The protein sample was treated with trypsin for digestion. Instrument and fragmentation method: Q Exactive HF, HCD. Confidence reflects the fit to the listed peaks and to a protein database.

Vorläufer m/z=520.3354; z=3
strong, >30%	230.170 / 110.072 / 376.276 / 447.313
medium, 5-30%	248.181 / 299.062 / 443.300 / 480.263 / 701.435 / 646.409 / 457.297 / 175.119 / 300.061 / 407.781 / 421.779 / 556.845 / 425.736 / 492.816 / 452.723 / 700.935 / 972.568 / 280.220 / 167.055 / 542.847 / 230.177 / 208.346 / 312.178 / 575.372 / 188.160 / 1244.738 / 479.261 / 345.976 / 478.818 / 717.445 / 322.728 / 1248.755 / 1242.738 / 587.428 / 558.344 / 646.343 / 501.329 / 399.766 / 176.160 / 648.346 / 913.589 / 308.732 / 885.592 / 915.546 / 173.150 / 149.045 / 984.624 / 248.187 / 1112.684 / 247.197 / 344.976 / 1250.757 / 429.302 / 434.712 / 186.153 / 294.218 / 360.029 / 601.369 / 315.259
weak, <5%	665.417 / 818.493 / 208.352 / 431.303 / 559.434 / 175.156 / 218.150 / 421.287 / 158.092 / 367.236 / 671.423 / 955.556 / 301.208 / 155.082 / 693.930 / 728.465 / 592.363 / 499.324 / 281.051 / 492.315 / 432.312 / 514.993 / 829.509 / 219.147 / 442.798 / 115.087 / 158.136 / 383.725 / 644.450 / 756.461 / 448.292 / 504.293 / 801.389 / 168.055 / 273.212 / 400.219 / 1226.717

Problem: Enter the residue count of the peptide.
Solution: A total of 9 residues.

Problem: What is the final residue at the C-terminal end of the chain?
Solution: Lysine (K)

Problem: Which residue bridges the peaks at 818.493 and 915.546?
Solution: The interval measures 97.053 and matches proline (P), residue mass 97.053.

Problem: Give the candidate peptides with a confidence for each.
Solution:
#1 [TMT6plex]-K[TMT6plex]GPTAAQAK[TMT6plex], 99%

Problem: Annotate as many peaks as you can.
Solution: intact tag (230.170); b1^2 (294.218); b2^2 (322.728); y1 (376.276); b4^2 (421.779); y2-H2O (429.302); y2 (447.313); b5-H2O^2 (448.292); b5^2 (457.297); b6^2 (492.816); b7^2 (556.845); y3-NH3 (558.344); a1 (559.434); y3 (575.372); b1 (587.428); b8^2 (592.363); b2 (644.450); y4 (646.409); y5 (717.445); y6 (818.493); a5 (885.592); b5 (913.589); y7 (915.546); y8 (972.568); b6 (984.624); b7 (1112.684)

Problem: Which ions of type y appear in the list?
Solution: y1, y2, y3, y4, y5, y6, y7 and y8.

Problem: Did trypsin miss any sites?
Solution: The sequence shows 1: after K1.